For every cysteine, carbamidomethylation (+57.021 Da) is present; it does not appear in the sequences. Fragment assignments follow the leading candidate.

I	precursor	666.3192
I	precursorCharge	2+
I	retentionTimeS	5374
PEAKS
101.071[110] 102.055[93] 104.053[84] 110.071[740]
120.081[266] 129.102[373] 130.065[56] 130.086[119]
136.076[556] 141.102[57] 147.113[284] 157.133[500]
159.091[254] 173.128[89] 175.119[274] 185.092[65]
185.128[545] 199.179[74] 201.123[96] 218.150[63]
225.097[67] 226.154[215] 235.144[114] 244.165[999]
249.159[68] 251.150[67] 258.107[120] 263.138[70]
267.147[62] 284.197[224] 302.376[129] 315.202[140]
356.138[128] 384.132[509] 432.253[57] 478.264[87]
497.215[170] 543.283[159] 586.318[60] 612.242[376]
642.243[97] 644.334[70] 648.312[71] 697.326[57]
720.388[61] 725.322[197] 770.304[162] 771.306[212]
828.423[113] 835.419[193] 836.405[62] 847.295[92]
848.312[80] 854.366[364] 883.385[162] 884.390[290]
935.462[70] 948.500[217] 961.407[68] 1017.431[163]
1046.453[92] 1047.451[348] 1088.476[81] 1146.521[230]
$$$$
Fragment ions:
y_1 +K: 147.113
y_2 +P: 244.165
y_3 +A: 315.202
y_4 +Y: 478.264
y_6 +IE: 720.388
y_7 +D: 835.419
y_8 +L: 948.500
y_9++ +H: 543.283
b_3 +[+27.9949]-SMH: 384.132
b_4 +L: 497.215
b_5 +D: 612.242
b_6 +I: 725.322
b_7 +E: 854.366
b_8 +Y: 1017.431
b_9 +A: 1088.476
y_1-H2O: 129.102
y_1-NH3: 130.086
y_2-H2O: 226.154
a_3: 356.138
a_6: 697.326
internal HL: 251.150
immonium E: 102.055
immonium M: 104.053
immonium H: 110.071
immonium Y: 136.076
Assignment: [+27.9949]-SMHLDIEYAPK
Assignment confidence: possible, 60%
Could also be: S[+27.9949]MHLDIEYAPK - unlikely, 25%
These differ only in where the modification sits.

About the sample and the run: The study covers Mus musculus and Rattus norvegicus. Sample conditions: material: brain membrane fraction; treatment: none (input membranes); method: Q Exactive HF-X, HCD top25. Protein cleavage by trypsin. Fragmentation method: HCD.